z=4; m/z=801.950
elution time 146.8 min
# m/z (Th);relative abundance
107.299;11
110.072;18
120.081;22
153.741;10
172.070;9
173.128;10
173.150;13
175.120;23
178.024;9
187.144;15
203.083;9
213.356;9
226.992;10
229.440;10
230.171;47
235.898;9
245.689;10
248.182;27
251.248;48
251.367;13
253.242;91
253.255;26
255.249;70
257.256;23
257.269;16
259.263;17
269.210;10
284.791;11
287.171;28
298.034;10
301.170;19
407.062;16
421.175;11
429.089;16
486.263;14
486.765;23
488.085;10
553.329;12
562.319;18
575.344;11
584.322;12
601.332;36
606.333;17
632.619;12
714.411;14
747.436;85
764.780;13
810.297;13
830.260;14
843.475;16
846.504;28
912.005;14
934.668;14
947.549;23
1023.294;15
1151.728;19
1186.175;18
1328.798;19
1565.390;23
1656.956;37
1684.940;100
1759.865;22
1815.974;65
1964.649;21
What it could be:
#1 [+229.1629]-FSHIQELK[+229.1629]GGEMVETLTVGSTTLIR (confidence 0.90)
Monoisotopic mass: 3203.7630 Da
Explained intensity: 38%
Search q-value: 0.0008
From protein: Fatty acid-binding protein, liver-type (A0A3Q2GN34)
Protein positions: 97-121
Protein's organism: Cyprinodon variegatus
Observed mass: 3203.771 Da
Stretches of unproven order: F1-H3, Q5-E6, L7-E11, V13-L16, G19-I24
Assigned peaks: 175.120 y(1) +R, 747.436 y(7), 846.504 y(8) +V, 947.549 y(9) +T, 601.332 b(3) +[+229.1629]-FSH, 301.170 b(3)++, 714.411 b(4) +I, 486.263 b(6)++ +QE, 1684.940 b(11), 562.319 b(11)+++, 1815.974 b(12) +M, 1656.956 a(11), 110.072 H immonium, 120.081 F immonium, 230.171 whole tag

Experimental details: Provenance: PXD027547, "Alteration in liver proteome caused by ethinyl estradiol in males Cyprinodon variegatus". The sample was sourced from Cyprinodon variegatus. Experimental condition: run type: fraction series; material: liver; sex: male; TMT mix: 5 ethinyl estradiol 100 ng/L pools and 5 solvent control (DMSO) pools; time: 7 days exposure. Protease for the digest: trypsin. The instrument was LTQ Orbitrap Elite.